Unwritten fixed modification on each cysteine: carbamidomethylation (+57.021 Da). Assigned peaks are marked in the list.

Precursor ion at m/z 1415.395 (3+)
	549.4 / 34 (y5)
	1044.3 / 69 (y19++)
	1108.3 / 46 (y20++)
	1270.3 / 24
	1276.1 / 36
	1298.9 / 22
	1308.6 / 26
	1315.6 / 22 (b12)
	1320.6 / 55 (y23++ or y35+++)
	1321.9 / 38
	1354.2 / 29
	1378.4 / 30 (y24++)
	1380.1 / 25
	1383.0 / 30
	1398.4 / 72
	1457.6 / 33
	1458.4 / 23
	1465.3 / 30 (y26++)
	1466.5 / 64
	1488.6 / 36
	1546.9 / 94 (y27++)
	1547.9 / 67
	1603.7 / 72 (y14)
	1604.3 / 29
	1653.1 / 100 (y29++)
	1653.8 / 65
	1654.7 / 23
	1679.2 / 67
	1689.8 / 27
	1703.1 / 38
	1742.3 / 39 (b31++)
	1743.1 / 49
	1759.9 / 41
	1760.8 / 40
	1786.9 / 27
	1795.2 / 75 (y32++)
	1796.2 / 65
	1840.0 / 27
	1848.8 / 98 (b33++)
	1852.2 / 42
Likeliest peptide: VSVEQIANVVLYSSDYYVKPVASEETQEKVQPN(+0.98)STLTK 0.65; or VSVEQIANVVLYSSDYYVKPVASEETQ(+0.98)EKVQPNSTLTK 0.10; or VSVEQIANVVLYSSDYYVKPVASEETQEKVQ(+0.98)PNSTLTK 0.10
The peaks do not settle the modification site.
Observed mass: 4243.163 Da

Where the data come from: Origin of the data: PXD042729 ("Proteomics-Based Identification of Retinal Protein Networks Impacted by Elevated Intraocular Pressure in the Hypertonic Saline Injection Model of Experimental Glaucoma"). The sample was sourced from Rattus norvegicus. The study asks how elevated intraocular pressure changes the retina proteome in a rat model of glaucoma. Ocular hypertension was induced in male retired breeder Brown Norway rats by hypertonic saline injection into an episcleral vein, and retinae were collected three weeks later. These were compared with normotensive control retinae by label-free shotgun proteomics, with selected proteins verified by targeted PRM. The sample: strain: Brown Norway; material: retina; health: ocular hypertension; treatment: hypertonic saline episcleral vein injection; time: 3 weeks after ocular hypertension. Proteolytic enzyme: trypsin. Acquired on LTQ Orbitrap Velos. Fragment tolerance: 0.5 m/z.